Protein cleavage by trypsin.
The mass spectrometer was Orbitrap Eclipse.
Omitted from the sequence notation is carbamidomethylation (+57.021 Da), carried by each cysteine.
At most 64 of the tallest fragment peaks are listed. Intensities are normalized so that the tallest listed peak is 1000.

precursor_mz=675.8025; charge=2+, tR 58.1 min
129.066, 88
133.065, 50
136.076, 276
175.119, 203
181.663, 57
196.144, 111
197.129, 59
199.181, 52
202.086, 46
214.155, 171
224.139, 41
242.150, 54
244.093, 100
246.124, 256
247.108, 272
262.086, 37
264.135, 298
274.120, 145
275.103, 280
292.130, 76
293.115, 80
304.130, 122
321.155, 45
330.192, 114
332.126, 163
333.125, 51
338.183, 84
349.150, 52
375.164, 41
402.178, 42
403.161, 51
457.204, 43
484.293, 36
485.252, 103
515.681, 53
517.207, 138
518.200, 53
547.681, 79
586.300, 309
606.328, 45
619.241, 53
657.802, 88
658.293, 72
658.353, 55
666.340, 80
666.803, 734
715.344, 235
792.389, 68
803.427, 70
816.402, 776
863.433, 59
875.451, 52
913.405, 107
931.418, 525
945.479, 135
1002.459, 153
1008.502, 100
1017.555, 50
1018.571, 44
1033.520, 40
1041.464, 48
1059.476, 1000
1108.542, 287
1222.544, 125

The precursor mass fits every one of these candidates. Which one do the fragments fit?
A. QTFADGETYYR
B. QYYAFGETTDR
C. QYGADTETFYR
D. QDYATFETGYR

Candidate C. Ion types: b and y; matched: 3 for A, 4 for B, 11 for C and 4 for D.

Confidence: almost certain, 99%
Peaks accounted for: 129.066 internal GA, 136.076 Y immonium, 175.119 y1+, 244.093 internal GAD, 264.135 a2+, 274.120 b2-H2O+, 275.103 b2-NH3+, 292.130 b2+, 321.155 a3+, 332.126 b3-NH3+, 338.183 y2+, 349.150 b3+, 402.178 b4-H2O+, 403.161 b4-NH3+, 457.204 y7-H2O++, 485.252 y3+, 517.207 b5-H2O+, 586.300 y4+, 619.241 b6-NH3+, 666.803 p-H2O++, 715.344 y5+, 913.405 y7-H2O+, 931.418 y7+, 1002.459 y8+, 1041.464 y9-H2O+, 1059.476 y9+, 1222.544 y10+